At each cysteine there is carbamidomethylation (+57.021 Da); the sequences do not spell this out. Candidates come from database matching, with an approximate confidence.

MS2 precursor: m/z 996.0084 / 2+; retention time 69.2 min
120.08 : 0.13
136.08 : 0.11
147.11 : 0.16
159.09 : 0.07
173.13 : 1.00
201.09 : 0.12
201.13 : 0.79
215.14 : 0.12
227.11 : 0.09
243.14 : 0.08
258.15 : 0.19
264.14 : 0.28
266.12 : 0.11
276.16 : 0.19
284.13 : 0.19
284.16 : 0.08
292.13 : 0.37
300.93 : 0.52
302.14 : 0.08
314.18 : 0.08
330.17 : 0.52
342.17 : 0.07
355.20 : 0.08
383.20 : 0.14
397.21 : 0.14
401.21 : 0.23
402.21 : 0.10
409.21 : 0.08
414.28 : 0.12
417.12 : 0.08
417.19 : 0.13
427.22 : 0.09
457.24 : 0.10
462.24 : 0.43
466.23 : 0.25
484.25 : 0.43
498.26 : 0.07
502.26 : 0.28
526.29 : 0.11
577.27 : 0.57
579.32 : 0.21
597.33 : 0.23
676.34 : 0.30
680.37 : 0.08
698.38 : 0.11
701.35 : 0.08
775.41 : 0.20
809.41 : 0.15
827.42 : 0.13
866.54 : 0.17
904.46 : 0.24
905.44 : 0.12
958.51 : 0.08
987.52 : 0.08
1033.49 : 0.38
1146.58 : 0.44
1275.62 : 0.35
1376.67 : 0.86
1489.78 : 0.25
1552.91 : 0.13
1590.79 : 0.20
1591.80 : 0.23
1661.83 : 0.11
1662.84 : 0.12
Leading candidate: SIEATLTELEEVVDWEK
Estimated confidence: 0.99
Error: +12.0 ppm
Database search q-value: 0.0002
Protein's organism: Carnobacterium maltaromaticum
Precursor neutral mass: 1990.002 Da
Stretches of unproven order: S1-I2
Fragment annotation: y1 at 147.11 | y2 at 276.16 | y3 at 462.24 | y4 at 577.27 | y5 at 676.34 | y6 at 775.41 | y7 at 904.46 | y8 at 1033.49 | y9 at 1146.58 | y10 at 1275.62 | y11 at 1376.67 | y12 at 1489.78 | y13 at 1590.79 | y14 at 1661.83 | b2 at 201.13 | b3 at 330.17 | b4 at 401.21 | b5 at 502.26 | b9 at 958.51 | y2-H2O at 258.15 | b4-H2O at 383.20 | b5-H2O at 484.25 | b6-H2O at 597.33 | b7-H2O at 698.38 | b8-H2O at 827.42 | a2 at 173.13 | int(EA) at 201.09 | int(TL) at 215.14 | int(IE) at 243.14 | int(EAT-H2O) at 284.13 | int(EAT) at 302.14 | int(IEA) at 314.18 | int(EEVV) at 457.24 | immonium W at 159.09 | y13 isotope at 1591.80 | y14 isotope at 1662.84

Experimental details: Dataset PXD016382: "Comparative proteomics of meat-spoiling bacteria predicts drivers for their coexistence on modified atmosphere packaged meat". Sample conditions: material: bacterial cells; medium: meat simulation medium; time: exponential growth phase. Proteins were subjected to digestion with trypsin. Spectra were acquired by HCD fragmentation; the instrument was Q Exactive HF-X.